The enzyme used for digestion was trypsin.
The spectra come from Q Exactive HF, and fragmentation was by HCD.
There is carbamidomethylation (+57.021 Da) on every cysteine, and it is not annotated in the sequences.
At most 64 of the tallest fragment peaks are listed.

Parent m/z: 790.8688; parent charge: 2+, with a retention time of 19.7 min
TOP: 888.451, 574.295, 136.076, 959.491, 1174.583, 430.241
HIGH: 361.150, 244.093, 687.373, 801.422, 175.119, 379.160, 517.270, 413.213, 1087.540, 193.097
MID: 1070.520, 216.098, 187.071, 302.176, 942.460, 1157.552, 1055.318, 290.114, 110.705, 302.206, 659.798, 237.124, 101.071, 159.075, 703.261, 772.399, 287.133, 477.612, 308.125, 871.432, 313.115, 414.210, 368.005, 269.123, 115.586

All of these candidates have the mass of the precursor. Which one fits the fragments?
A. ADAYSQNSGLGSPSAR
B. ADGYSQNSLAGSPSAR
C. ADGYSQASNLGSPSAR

The answer is ADGYSQASNLGSPSAR, option C. For the b and y ions, the match counts are 6 for A, 9 for B and 12 for C.

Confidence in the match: 99%
Ion assignments: 175.119 is y1, 430.241 is y4, 517.270 is y5, 574.295 is y6, 687.373 is y7, 801.422 is y8, 888.451 is y9, 959.491 is y10, 1087.540 is y11, 1174.583 is y12, 187.071 is b2, 244.093 is b3, 413.213 is y4-NH3, 871.432 is y9-NH3, 942.460 is y10-NH3, 1070.520 is y11-NH3, 1157.552 is y12-NH3, 159.075 is a2, 216.098 is a3, 269.123 is internal-SQA-H2O, 287.133 is internal-SQA, 290.114 is internal-GYS-H2O, 308.125 is internal-GYS, 361.150 is internal-YSQ-H2O, 379.160 is internal-YSQ, 101.071 is imm Q, 136.076 is imm Y